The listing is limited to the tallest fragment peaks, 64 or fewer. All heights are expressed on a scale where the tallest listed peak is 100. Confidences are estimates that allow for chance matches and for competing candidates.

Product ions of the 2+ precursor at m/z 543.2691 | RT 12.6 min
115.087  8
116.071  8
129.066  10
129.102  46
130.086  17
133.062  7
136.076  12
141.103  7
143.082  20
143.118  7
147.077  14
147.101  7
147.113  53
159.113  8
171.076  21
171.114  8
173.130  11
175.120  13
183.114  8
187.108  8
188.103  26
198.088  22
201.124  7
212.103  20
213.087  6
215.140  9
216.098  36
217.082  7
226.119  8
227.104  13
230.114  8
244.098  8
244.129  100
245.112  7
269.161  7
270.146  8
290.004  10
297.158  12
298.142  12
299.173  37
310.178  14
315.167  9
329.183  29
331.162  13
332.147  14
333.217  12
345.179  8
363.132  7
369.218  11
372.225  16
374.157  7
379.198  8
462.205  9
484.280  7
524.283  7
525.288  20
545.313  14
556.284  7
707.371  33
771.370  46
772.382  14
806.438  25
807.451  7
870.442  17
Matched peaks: 147.113 = y1 +K; 310.178 = y2 +Y; 556.284 = y4 +M[Oxidation]V; 771.370 = y6 +SQ; 870.442 = y7 +V; 216.098 = b2 +NT; 315.167 = b3 +V; 129.102 = y1-H2O; 130.086 = y1-NH3; 707.371 = y6-CH4SO; 806.438 = y7-CH4SO; 198.088 = b2-H2O; 297.158 = b3-H2O; 298.142 = b3-NH3; 188.103 = a2; 363.132 = SQM[Oxidation] internal; 462.205 = VSQM[Oxidation] internal; 136.076 = Imm-Y
First choice: NTVSQM[Oxidation]VYK
Posterior probability: 99%
Modifications: oxidation on M6; Precursor mass error: +1.2 ppm; Matched intensity: 40%; Cleavages seen: 5 of 8; Protein match: RNA-binding protein Hfq (hfq, P0A6X5); Position in protein: 48-56; Precursor neutral mass: 1084.524 Da; Residues whose order the peaks leave open: N1-T2, S4-Q5, M6-V7

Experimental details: This sample is of Escherichia coli origin. The sample: strain: ATCC 700721; material: cells; treatment: iron replete (10 µM FeSO4); medium: M9 minimal medium; extract: phosphopeptide enrichment (TiO2). Digested with trypsin. How were the spectra acquired? On Orbitrap Exploris 240, using HCD.